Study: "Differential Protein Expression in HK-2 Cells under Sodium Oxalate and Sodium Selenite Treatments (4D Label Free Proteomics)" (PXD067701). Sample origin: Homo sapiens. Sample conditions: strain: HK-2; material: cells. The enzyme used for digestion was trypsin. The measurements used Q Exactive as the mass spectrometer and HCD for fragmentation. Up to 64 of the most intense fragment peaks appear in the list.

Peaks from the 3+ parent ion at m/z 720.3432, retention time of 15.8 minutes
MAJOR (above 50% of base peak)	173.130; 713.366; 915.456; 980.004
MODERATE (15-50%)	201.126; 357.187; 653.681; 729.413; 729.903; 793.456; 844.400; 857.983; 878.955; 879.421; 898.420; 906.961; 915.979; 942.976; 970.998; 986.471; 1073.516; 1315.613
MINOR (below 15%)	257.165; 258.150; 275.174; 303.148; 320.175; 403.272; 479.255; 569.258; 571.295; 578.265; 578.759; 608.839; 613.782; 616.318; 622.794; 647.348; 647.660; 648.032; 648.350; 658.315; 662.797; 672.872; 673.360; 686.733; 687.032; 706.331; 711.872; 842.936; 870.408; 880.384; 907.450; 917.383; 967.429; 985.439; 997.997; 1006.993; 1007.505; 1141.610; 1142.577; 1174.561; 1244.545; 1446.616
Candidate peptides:
1. YRPGYSSSSTSAAMPHSSSAK [90%]
PTMs: none | Precursor error: +15.2 ppm | Backbone bonds with an ion: 10 of 20 | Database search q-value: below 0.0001 | Protein: Palmitoyltransferase ZDHHC5 (ZDHHC5, Q9C0B5) | Position in protein: 354-374 | Taxon: Homo sapiens | Observed mass: 2158.008 Da
Assigned peaks: 201.126 -> y2-NH3 | 303.148 -> b2-NH3 | 320.175 -> b2 | 357.187 -> y7(2+) | 479.255 -> y5 | 578.265 -> b11-H2O(2+) | 578.759 -> b11-NH3(2+) | 613.782 -> b12-H2O(2+) | 616.318 -> y6 | 622.794 -> y13-NH3(2+) | 658.315 -> b13(2+) | 706.331 -> b6-H2O | 713.366 -> y7 | 844.400 -> y8 | 880.384 -> b8-H2O | 898.420 -> b8 | 915.456 -> y9 | 967.429 -> b9-H2O | 985.439 -> b9 | 986.471 -> y10 | 1073.516 -> y11 | 1174.561 -> y12 | 1244.545 -> b12 | 1315.613 -> b13 | 1446.616 -> b14